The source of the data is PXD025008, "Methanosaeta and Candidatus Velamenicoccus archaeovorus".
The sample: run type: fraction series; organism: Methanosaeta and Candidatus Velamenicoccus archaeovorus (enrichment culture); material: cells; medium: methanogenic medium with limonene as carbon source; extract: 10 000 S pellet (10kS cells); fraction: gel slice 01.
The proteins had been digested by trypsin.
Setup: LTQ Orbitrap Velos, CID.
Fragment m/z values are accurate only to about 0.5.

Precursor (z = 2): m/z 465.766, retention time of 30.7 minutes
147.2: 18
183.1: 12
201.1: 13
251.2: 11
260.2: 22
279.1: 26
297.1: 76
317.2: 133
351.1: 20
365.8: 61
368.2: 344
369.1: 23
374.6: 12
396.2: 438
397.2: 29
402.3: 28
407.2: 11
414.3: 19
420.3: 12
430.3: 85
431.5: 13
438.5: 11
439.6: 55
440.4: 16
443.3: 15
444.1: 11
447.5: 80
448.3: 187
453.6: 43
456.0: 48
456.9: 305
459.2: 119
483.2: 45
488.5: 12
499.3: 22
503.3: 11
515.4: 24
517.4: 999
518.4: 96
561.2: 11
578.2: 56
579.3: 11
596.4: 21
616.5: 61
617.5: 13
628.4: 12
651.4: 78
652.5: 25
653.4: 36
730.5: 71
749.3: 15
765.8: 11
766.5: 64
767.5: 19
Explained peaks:
260.2	y2
297.1	b3-H2O
317.2	y3
365.8	y7++
396.2	b4-H2O
430.3	y4
431.5	y4 isotope
456.9	parent-H2O++
483.2	b5-H2O
499.3	y5-H2O
517.4	y5
518.4	y5 isotope
596.4	b6-H2O
616.5	y6
617.5	y6 isotope
653.4	b7-H2O
730.5	y7
766.5	b8-H2O
Candidates:
* EANVSLGLK	very high, 99%
Molecular formula: C40H71N11O14
Monoisotopic mass: 929.5182 Da
Intensity explained: 64%
Observed mass: 929.517 Da